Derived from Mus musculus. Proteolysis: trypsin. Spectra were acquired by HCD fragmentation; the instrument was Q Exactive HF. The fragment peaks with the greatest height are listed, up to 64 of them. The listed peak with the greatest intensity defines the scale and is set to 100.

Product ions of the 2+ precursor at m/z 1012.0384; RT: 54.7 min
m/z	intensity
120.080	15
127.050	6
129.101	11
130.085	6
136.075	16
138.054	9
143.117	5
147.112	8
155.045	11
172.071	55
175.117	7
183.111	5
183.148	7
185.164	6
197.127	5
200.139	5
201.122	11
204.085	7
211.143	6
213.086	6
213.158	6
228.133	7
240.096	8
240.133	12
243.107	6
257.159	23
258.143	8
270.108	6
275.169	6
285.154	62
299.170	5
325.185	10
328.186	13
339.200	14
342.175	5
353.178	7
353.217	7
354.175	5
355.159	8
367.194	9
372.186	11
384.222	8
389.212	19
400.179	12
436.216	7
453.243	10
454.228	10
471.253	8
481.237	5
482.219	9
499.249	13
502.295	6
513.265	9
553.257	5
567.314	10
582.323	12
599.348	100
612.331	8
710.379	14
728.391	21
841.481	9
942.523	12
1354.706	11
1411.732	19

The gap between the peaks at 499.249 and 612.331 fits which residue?
Measured gap 113.082 versus residue mass 113.084: a match to leucine or isoleucine (L/I).

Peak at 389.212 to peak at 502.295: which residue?
The match is leucine or isoleucine (L/I): gap 113.083, residue mass 113.084.

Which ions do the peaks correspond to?
147.112 [y1 +K], 275.169 [y2 +Q], 389.212 [y3 +N], 502.295 [y4 +L], 599.348 [y5 +P], 728.391 [y6 +E], 942.523 [y8 +TI], 1354.706 [y12], 1411.732 [y13 +G], 172.071 [b2 +GN], 285.154 [b3 +I], 384.222 [b4 +V], 499.249 [b5 +D], 612.331 [b6 +I], 129.101 [y1-H2O], 130.085 [y1-NH3], 258.143 [y2-NH3], 372.186 [y3-NH3], 582.323 [y5-NH3], 710.379 [y6-H2O], 155.045 [b2-NH3], 367.194 [b4-NH3], 481.237 [b5-H2O], 482.219 [b5-NH3], 257.159 [a3], 471.253 [a5], 183.111 [int. SL-H2O], 183.148 [int. PL-CO], 185.164 [int. IV-CO], 200.139 [int. NI-CO], 201.122 [int. SL], 211.143 [int. PL], 213.086 [int. PD], 213.158 [int. IV], 228.133 [int. NI], 243.107 [int. NQ], 270.108 [int. GPD], 325.185 [int. PLN], 328.186 [int. IVD], 453.243 [int. PLNQ], 454.228 [int. EPLN]

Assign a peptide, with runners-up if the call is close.
GNIVDIGPDSLTIEPLNQK
Estimated confidence: confident, 99%

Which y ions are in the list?
y1, y2, y3, y4, y5, y6, y8, y12 and y13.